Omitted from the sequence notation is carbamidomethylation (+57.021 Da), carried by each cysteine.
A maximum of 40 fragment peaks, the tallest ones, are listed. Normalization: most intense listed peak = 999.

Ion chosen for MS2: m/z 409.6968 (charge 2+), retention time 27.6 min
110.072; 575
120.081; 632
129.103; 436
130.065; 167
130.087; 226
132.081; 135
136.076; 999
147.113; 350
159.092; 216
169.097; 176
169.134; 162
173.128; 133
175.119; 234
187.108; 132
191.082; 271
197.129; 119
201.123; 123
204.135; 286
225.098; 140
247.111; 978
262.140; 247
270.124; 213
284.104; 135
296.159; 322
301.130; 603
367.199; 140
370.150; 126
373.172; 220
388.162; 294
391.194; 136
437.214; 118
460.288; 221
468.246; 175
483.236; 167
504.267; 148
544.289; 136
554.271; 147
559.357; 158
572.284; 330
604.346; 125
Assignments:
Imm-H: 110.07
Imm-Y: 136.08
y2: 247.11
b2: 301.13
b3-H2O: 370.15
b3: 388.16
b4-H2O: 483.24
a5: 544.29
b5-H2O: 554.27
b5: 572.28
Interpretation: YHSLAPM 75%
Observed mass: 817.379 Da

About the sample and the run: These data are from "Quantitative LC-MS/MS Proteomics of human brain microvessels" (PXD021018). Taxon: Homo sapiens. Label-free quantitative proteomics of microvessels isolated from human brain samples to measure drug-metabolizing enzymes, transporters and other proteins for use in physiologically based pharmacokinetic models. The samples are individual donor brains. Digestion of the proteins employed trypsin. Note that the data were acquired on Q Exactive HF with HCD fragmentation.